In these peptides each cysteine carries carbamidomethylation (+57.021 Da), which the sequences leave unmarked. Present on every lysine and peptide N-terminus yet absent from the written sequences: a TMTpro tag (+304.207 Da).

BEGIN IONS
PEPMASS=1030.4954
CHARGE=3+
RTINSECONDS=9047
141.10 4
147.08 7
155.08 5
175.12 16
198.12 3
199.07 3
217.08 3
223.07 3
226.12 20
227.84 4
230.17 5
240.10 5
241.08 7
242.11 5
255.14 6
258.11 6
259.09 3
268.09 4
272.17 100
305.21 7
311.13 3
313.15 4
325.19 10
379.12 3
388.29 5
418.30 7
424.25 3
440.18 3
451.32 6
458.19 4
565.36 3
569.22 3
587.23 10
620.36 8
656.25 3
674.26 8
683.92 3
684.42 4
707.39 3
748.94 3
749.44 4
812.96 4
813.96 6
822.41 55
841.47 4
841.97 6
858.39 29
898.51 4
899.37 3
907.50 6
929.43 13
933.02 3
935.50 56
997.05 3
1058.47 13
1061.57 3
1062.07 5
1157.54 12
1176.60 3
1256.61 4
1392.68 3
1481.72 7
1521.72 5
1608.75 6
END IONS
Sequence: LSDSDIPGSSEESPQVVEAPGTESDPR (near certain, 99%)
Molecular formula: C122[13C]7H206N32[15N]2O53 | Precursor error: -0.0 ppm | Explained intensity: 77% | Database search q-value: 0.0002 | Source protein: Rho guanine nucleotide exchange factor 18 (ARHGEF18, Q6ZSZ5) | Position in protein: 953-979 | Protein's organism: Homo sapiens | Order not shown by the fragments: S2-D3, P7-S9, S10-E11, P14-Q15, P20-D25
Peak identities:
155.08	int(PG)
175.12	y1
198.12	int(PQ-CO)
199.07	int(SE-H2O)
217.08	int(SE)
226.12	int(PQ)
241.08	int(EE-H2O)
242.11	int(PGS)
255.14	y2-NH3
259.09	int(EE)
272.17	y2
305.21	cleaved tag
313.15	int(SPQ)
325.19	int(PQV)
418.30	b1
424.25	int(PQVV)
458.19	int(PGSSE)
587.23	int(PGSSEE)
620.36	b3
707.39	b4
822.41	b5
858.39	y8
907.50	a6
929.43	y9
935.50	b6
1058.47	y10
1157.54	y11
1176.60	b9
1256.61	y12
1392.68	b11
1481.72	y14
1521.72	b12
1608.75	b13

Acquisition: The sample analysed here came from Homo sapiens. Experimental condition: method: TMTpro 18-plex, Orbitrap HCD MS2. Proteins were proteolysed with trypsin. The technique used to fragment the peptides was HCD.